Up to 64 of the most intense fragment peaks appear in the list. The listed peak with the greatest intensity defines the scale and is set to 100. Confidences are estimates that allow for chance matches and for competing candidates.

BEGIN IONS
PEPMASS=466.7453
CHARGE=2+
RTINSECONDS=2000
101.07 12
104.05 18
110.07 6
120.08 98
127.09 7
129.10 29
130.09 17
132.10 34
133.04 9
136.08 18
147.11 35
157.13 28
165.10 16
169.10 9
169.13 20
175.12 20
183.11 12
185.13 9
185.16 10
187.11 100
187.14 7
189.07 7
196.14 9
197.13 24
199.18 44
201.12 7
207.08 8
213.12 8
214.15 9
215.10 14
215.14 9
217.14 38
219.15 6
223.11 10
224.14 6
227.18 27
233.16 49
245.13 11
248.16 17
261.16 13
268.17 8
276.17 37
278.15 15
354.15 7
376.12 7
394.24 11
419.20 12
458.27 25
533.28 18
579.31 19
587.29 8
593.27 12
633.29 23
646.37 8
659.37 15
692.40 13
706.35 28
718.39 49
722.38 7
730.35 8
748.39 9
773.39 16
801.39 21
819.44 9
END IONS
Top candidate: DVFRDPAL (0.90)
Modified residues: none
Chemical formula: C42H65N11O13
Calculated mass: 931.4763 Da
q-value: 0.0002
Source protein: Large ribosomal subunit protein eL27 (RPL27, P61353)
Assigned peaks:
132.10: y(1)
718.39: y(6)
215.10: b(2)
633.29: b(5)
730.35: b(6)
801.39: b(7)
185.13: y(2)-H2O
187.11: a(2)
773.39: a(7)
419.20: internal FRD
120.08: imm. F

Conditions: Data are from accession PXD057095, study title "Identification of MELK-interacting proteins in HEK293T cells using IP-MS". The sample under study is from Homo sapiens. Experimental condition: strain: HEK293T; material: cell lysate; extract: anti-FLAG immunoprecipitate, 3×FLAG peptide eluate; time: 48 h after transfection. Protease used: trypsin. Setup: Q Exactive HF, HCD.